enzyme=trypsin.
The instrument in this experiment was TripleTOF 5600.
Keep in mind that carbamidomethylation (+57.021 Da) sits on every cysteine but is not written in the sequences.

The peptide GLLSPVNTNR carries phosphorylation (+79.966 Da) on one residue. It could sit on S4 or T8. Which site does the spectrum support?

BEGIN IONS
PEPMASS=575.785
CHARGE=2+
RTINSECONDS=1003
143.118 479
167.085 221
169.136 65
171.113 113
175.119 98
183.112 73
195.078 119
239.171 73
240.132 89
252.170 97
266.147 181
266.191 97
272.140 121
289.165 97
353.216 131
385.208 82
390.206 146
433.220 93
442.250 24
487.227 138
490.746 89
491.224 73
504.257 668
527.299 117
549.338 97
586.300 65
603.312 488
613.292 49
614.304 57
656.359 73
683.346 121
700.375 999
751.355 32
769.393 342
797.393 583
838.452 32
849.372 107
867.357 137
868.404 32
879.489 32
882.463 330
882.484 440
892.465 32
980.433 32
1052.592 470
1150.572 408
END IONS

The assignment to S4 agrees with y(4) at 504.257, y(5) at 603.312 and y(6) at 700.375, while the assignment to T8 does not. The modification sits at S4, so the peptide is GLLS(ph)PVNTNR.

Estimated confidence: 0.99
Assignments:
175.119	y(1)
289.165	y(2)
390.206	y(3)
504.257	y(4)
603.312	y(5)
700.375	y(6)
867.357	y(7)
171.113	b(2)
272.140	y(2)-NH3
487.227	y(4)-NH3
586.300	y(5)-NH3
683.346	y(6)-NH3
769.393	y(7)-H3PO4
849.372	y(7)-H2O
385.208	y(7)-H3PO4++
882.484	y(8)-H3PO4
266.191	b(3)-H2O
353.216	b(4)-H3PO4
549.338	b(6)-H3PO4
143.118	a(2)
491.224	LLS(ph)P internal